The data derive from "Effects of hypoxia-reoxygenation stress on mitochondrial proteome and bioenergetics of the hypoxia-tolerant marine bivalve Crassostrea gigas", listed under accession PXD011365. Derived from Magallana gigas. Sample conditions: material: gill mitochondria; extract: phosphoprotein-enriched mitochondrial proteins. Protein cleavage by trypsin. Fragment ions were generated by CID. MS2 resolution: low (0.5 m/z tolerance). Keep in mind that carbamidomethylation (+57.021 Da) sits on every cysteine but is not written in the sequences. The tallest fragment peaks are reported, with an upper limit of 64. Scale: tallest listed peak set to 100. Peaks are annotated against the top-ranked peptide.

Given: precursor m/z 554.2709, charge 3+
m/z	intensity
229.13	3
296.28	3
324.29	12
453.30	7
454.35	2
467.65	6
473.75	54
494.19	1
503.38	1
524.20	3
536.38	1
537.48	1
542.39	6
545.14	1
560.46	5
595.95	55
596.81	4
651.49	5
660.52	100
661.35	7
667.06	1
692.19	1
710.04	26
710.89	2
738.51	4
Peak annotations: b3-H2O = 324.29 | b4-H2O = 453.30 | b4-H2O 13C = 454.35 | y12³⁺ = 473.75 | b5-H2O = 524.20 | b5 = 542.39 | y9²⁺ = 560.46 | y10²⁺ = 595.95 | y11-H2O²⁺ = 651.49 | y11²⁺ = 660.52 | y12²⁺ = 710.04
Putative peptide: EIVEADQEDESLRK - fairly high, 90%
Mods: none
Formula: C68H113N19O29
Theoretical neutral mass: 1659.7952 Da
Precursor error: -2.6 ppm
Matched intensity: 88%
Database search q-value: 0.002
Precursor neutral mass: 1659.791 Da